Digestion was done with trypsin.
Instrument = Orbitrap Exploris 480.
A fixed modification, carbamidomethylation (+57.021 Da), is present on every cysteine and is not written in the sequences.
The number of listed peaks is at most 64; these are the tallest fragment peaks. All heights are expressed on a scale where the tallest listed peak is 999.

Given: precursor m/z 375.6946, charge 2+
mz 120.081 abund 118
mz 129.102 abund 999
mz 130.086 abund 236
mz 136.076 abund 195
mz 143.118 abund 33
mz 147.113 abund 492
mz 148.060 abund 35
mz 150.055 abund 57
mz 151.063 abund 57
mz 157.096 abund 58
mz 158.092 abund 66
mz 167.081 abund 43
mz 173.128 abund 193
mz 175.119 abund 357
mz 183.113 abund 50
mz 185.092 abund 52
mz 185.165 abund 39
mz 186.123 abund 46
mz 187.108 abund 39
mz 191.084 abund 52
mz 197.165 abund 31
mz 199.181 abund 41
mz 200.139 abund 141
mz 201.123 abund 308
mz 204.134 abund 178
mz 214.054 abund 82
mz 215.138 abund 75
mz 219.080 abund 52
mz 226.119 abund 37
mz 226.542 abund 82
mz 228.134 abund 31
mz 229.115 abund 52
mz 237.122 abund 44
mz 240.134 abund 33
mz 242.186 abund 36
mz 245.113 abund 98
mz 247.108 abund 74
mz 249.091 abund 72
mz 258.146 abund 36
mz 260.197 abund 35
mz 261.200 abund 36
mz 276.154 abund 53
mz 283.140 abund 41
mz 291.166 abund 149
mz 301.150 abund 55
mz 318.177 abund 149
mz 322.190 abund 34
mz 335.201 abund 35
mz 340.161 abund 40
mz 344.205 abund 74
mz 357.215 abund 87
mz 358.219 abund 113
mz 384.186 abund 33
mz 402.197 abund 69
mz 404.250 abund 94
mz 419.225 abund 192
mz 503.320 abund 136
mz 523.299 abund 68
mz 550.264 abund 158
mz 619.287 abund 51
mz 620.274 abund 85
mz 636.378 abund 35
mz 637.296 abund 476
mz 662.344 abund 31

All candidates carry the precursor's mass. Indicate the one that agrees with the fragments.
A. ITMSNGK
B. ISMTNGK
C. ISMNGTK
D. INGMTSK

B: ISMTNGK. How many b and y ions match? 5 for A, 7 for B, 5 for C and 3 for D.

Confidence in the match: 0.99
Fragment assignments: 147.113 (y1); 204.134 (y2); 318.177 (y3); 419.225 (y4); 550.264 (y5); 637.296 (y6); 201.123 (b2); 129.102 (y1-18); 130.086 (y1-17); 186.123 (y2-18); 187.108 (y2-17); 301.150 (y3-17); 402.197 (y4-17); 619.287 (y6-18); 620.274 (y6-17); 183.113 (b2-18); 173.128 (a2)